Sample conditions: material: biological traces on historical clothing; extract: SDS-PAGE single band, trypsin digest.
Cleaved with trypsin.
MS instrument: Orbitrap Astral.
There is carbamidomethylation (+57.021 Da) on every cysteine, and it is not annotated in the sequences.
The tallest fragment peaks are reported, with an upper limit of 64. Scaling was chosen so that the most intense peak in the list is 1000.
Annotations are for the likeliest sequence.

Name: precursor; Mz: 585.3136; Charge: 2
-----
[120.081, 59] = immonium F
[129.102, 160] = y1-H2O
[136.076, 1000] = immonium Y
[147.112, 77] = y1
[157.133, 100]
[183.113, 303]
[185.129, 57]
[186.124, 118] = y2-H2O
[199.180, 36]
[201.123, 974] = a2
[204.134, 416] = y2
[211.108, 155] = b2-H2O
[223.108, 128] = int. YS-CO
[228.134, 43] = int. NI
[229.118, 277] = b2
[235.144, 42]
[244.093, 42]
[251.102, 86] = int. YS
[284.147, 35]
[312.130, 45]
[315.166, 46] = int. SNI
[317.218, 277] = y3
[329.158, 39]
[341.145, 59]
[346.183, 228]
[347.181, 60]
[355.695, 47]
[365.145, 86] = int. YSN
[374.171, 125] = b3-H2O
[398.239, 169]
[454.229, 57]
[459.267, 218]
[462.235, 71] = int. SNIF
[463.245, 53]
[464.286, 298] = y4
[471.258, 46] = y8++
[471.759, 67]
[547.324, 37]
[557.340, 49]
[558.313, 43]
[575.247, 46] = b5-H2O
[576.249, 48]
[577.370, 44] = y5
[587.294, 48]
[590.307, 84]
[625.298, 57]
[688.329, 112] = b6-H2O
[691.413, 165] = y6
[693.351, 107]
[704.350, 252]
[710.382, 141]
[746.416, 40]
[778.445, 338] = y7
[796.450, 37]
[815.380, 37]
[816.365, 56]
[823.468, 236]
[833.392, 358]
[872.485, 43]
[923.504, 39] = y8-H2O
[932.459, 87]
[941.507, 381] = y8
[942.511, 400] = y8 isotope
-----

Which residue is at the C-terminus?
K, lysine.

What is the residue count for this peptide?
Residues: 10.

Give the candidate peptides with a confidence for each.
EVYSNIFLGK
Chance of being right: 0.99
Probable second peptide in the scan: IAGKPENIVENMINGR (3+, m/z 585.65): b2 = 185.129 | y3 = 346.183 | y4 = 459.267 | y5 = 590.307 | y6 = 704.350 | b7 = 710.382 | b8 = 823.468 | y7 = 833.392 | y8 = 932.459